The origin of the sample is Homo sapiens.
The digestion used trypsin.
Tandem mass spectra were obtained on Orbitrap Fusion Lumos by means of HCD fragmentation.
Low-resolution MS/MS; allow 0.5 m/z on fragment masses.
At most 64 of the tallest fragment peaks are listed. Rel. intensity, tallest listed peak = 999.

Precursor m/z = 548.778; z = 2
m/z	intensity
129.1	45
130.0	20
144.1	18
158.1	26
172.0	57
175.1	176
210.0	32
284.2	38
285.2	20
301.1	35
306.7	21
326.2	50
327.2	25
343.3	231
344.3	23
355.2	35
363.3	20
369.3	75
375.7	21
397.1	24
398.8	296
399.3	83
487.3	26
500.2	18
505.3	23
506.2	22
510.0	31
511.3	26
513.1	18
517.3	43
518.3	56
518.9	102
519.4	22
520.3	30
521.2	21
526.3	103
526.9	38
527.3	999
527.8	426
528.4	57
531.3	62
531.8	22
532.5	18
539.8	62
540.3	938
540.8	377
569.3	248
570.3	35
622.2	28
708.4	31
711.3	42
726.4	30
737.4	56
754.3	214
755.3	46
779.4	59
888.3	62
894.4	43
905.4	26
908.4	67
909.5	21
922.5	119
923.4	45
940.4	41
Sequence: [+43.0058]-QEARPEPAR
Match confidence: fair
Next best: none
Peaks accounted for:
175.1,y1
343.3,y3
569.3,y5
398.8,y7²⁺
172.0,b1
301.1,b2
754.3,b6
922.5,b8
158.1,y1-NH3
326.2,y3-NH3
708.4,y6-NH3
779.4,y7-NH3
908.4,y8-NH3
284.2,b2-NH3
355.2,b3-NH3
511.3,b4-NH3
737.4,b6-NH3
905.4,b8-NH3
144.1,a1
726.4,a6
894.4,a8
570.3,y5 M+1
755.3,b6 M+1
909.5,y8-NH3 M+1
923.4,b8 M+1